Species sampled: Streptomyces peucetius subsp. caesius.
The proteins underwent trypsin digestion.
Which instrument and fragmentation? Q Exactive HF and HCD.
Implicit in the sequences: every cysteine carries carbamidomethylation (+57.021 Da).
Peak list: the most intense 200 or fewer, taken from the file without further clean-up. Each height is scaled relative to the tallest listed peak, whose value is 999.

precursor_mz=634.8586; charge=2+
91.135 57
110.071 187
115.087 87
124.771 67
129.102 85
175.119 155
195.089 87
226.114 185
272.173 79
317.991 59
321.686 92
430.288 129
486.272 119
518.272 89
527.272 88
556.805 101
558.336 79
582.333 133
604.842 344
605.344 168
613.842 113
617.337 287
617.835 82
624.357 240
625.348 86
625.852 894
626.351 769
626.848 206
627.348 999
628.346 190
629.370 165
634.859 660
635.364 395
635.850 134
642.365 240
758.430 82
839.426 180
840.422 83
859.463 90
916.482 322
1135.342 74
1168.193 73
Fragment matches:
175.119	y1
430.288	y3
642.365	y5
321.686	y5^2+
627.348	b5
839.426	b7
624.357	y5-18
625.348	y5-17
625.852	parent-18^2+
634.859	parent^2+
626.351	parent-18^2+ M+1
626.848	parent-18^2+ M+2
628.346	b5 M+1
635.364	parent^2+ M+1
840.422	b7 M+1
Sequences that fit:
1. LLREDPDRVR (fairly confident)
Mods: none
Chemical formula: C53H93N19O17
Bond coverage: 3 of 9
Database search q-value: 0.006
Taxon: Streptomyces peucetius
Order not shown by the fragments: L1-D5, P6-D7, R8-V9